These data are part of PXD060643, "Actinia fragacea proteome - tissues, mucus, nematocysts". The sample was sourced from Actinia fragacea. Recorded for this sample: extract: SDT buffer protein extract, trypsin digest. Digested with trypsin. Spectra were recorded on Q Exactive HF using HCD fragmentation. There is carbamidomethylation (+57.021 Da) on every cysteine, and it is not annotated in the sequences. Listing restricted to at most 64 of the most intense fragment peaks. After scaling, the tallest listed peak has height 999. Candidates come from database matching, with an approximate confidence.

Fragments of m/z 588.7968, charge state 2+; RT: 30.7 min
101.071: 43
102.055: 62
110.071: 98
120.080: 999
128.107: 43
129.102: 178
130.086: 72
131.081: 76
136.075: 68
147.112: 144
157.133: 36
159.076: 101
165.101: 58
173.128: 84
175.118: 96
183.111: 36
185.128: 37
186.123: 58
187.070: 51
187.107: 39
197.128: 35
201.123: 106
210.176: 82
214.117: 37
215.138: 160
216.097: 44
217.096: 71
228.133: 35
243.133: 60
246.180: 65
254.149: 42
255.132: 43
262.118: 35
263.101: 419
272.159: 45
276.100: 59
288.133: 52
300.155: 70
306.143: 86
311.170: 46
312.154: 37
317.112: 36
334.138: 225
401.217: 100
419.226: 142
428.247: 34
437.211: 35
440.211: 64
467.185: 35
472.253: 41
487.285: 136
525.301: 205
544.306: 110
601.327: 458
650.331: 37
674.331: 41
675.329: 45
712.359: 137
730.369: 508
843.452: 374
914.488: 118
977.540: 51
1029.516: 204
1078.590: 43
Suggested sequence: FN(deam)AIEGGPGSVK, 0.99
Modifications: deamidation on N2 | Elemental formula: C52H81N13O18 | Error: -2.7 ppm | Bond coverage: 9 of 11 | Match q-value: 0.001 | Protein match: Filamin-A-like (LOC116305872, A0A6P8IWE9) | Protein positions: 1609-1620 | Precursor neutral mass: 1175.579 Da | Residues whose order the peaks leave open: P8-S10
Fragment matches:
* 102.055 = immonium E
* 120.080 = immonium F
* 129.102 = y1-H2O
* 130.086 = y1-NH3
* 147.112 = y1
* 157.133 = int AI-CO
* 159.076 = int N(deam)A-CO
* 185.128 = int AI
* 187.070 = int N(deam)A
* 187.107 = int SV
* 215.138 = int IE-CO
* 243.133 = int IE
* 246.180 = y2
* 263.101 = b2
* 300.155 = int N(deam)AI
* 306.143 = a3
* 317.112 = b3-NH3
* 334.138 = b3
* 487.285 = y5
* 544.306 = y6
* 601.327 = y7
* 712.359 = y8-H2O
* 730.369 = y8
* 843.452 = y9
* 914.488 = y10
* 1029.516 = y11